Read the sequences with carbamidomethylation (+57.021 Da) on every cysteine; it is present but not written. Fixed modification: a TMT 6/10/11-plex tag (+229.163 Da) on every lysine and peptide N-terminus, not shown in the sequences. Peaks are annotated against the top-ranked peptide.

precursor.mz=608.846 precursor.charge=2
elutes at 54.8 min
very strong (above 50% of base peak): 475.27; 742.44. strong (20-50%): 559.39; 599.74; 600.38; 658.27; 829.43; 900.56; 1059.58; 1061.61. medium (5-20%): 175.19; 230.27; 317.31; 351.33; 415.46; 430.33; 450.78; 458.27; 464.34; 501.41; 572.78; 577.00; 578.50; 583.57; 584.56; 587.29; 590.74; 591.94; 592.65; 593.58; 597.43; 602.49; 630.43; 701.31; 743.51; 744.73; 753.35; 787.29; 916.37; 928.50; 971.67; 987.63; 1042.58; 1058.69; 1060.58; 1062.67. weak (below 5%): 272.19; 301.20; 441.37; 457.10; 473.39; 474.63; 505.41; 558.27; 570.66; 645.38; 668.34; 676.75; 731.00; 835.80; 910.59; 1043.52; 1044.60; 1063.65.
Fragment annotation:
ion	m/z
y1	175.19
y6	587.29
y7	658.27
y8	787.29
y9++	450.78
b2	430.33
b3	559.39
b4	630.43
b5	701.31
b6	829.43
b8	971.67
b9	1042.58
a4	602.49
y9 or b7	900.56
prec-H2O++	599.74
b9 iso1	1043.52
Candidate: SLEAAQAAAR (prob. 0.99)
Theoretical neutral mass: 1215.6774 Da; Matched intensity: 29%; Cleavages seen: 8 of 9; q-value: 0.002; Cleavage: one end was not made by the enzyme; Order not shown by the fragments: none

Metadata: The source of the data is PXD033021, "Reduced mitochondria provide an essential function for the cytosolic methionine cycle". Taxonomy: Paratrimastix pyriformis. Conditions of this sample: material: cells; tmt channels: differential centrifugation subcellular fractions (LOPIT). Protease: trypsin. Spectra were acquired by CID fragmentation; the instrument was Orbitrap Fusion. Low-resolution MS/MS; allow 0.5 m/z on fragment masses.